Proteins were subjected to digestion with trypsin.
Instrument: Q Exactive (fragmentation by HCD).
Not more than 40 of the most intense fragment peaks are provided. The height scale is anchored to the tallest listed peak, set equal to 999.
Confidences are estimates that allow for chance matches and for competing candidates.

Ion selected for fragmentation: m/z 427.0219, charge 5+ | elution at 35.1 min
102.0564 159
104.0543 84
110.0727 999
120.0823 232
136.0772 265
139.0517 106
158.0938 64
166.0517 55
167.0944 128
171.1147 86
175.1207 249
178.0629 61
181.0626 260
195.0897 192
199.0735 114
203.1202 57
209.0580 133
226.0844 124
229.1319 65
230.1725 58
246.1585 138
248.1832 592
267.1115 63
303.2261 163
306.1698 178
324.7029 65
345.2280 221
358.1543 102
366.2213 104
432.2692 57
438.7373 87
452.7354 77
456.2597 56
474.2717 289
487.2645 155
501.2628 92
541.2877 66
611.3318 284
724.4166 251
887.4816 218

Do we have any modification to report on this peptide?
Yep: a TMT 6/10/11-plex tag on the N-terminus.

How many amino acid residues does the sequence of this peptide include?
The peptide has 16 residues.

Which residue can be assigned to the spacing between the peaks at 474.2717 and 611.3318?
The observed gap, 137.0601, agrees with the residue mass of histidine (H), 137.0589.

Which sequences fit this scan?
1. [TMT6plex]-ENPTTFMGHYLHEVAR (99%)

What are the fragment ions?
[(102.0564, "imm. E"), (104.0543, "imm. M"), (110.0727, "imm. H"), (120.0823, "imm. F"), (136.0772, "imm. Y"), (158.0938, "y1-NH3"), (167.0944, "int GH-CO"), (171.1147, "int VA"), (175.1207, "y1"), (195.0897, "int GH"), (229.1319, "y2-NH3"), (230.1725, "intact tag"), (246.1585, "y2"), (267.1115, "int HE"), (306.1698, "y5^2+"), (345.2280, "y3"), (358.1543, "int GHY"), (456.2597, "y4-H2O"), (474.2717, "y4"), (541.2877, "y9^2+"), (611.3318, "y5"), (724.4166, "y6"), (887.4816, "y7")]

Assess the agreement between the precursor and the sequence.
The deviation from the calculated m/z of 427.0177 is +9.9 ppm.

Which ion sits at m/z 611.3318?
m/z: 611.3318 | Ion: y5 | Description: the last 5 residues (HEVAR), charge 1+

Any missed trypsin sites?
Missed cleavages: none.

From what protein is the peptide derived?
Albumin (Alb, P07724, Mus musculus), residues 153 to 168.